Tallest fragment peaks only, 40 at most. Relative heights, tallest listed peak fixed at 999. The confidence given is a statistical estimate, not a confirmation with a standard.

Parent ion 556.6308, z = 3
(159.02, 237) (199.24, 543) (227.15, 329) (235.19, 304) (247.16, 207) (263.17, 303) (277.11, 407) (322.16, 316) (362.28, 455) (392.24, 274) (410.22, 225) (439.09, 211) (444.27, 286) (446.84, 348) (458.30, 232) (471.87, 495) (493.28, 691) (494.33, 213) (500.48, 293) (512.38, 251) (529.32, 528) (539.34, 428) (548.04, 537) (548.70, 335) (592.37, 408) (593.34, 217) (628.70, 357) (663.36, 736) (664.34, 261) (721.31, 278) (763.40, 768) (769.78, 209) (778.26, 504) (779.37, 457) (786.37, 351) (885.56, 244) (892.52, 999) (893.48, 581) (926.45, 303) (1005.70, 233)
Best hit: ILADHDLNIAVMTNK
Confidence in the match: 99%
Monoisotopic mass: 1666.8712 Da
Share of listed intensity explained: 47%
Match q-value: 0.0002
Neutral mass: 1666.871 Da
Peaks accounted for:
892.52	b_8+
663.36	y_6+
493.28	y_4+
893.48	b_8+ isotope
199.24	a_2+
778.26	y_14++
362.28	y_3+
592.37	y_5+
628.70	y_11++
446.84	b_8++
227.15	b_2+
721.31	y_13++
664.34	y_6+ isotope
1005.70	b_9+
494.33	y_4+ isotope
247.16	y_4++

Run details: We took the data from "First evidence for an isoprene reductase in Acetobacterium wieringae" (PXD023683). Conditions of this sample: organism: enrichment culture (Acetobacterium wieringae and Comamonas sp.); material: cells; medium: H2/bicarbonate minimal medium; treatment: no isoprene; time: 10 days. Digestion enzyme: trypsin. Recorded with HCD fragmentation (instrument: Orbitrap Fusion Lumos). MS2 resolution: low (0.5 m/z tolerance).